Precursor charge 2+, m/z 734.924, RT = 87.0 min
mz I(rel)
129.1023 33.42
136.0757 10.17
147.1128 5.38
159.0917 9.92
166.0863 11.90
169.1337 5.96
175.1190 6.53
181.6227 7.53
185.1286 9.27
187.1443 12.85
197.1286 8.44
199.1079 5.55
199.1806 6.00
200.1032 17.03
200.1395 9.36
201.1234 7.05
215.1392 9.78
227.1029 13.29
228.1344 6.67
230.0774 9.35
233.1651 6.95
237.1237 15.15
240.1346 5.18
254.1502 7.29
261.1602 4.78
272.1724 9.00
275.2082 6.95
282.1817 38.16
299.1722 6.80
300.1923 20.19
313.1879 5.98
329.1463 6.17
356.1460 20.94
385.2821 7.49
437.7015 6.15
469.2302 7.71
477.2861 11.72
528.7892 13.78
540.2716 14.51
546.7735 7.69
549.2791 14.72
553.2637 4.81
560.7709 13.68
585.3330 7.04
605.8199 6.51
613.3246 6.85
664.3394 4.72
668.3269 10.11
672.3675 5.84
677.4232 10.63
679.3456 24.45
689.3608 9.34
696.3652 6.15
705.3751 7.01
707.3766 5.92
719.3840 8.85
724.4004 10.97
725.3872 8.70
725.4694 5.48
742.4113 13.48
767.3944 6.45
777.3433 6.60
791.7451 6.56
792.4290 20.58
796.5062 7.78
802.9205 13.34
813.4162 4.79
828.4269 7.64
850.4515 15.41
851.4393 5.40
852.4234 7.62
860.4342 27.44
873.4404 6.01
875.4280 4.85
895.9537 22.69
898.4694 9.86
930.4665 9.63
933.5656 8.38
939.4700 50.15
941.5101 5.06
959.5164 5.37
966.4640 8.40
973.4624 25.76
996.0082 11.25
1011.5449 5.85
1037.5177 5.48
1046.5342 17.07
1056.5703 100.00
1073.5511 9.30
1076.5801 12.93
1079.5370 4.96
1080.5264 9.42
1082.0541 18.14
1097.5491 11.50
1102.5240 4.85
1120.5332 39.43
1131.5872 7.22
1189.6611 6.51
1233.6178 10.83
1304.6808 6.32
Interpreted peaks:
175.1190: y1 +R
272.1724: y2 +P
585.3330: y5 +ALE
672.3675: y6 +S
959.5164: y9 +SSI
1056.5703: y10 +P
528.7892: y10^2
300.1923: b3 +VSL
941.5101: y9-H2O
282.1817: b3-H2O
Peptide candidates:
- VSLLPSSISALEPR (0.99)
Modifications: none; Theoretical neutral mass: 1467.8297 Da; Cleavages seen: 7 of 13; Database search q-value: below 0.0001; Measured neutral mass: 1467.833 Da; Residues the ladder does not order: V1-L3, S6-I8, A10-E12

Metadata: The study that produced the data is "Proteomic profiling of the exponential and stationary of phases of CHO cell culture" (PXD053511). In terms of species, the sample is from Cricetulus griseus. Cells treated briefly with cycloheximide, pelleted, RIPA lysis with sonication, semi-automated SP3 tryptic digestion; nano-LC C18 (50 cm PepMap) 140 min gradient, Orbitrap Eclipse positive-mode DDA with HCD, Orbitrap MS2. Experimental condition: strain: CHO-K1GS (non-antibody producing); material: cell pellet; medium: CD FortiCHO with 4 mM L-glutamine; treatment: cycloheximide before harvest; dose: 100 µg/ml for 5 min; time: 96 h (exponential phase). Proteins were digested with trypsin. Fragmentation: HCD; instrument: Orbitrap Eclipse.